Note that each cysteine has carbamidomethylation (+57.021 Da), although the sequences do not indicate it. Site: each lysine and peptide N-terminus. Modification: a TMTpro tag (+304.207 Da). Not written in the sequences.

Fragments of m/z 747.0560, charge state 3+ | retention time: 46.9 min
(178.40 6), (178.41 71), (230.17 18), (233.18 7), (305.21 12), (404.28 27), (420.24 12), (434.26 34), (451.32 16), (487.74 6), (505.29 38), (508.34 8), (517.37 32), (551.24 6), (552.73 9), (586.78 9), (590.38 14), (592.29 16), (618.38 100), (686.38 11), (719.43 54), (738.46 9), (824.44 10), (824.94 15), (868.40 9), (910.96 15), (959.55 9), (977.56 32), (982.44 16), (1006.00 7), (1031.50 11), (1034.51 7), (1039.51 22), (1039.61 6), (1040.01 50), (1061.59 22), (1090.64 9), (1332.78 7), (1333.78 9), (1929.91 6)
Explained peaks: no ion series assigned
Putative peptide: unidentified

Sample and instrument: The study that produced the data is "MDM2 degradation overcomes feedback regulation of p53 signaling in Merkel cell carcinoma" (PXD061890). The sample analysed here came from Homo sapiens. The digestion used trypsin. Instrument: Orbitrap Fusion Lumos; fragmentation: HCD.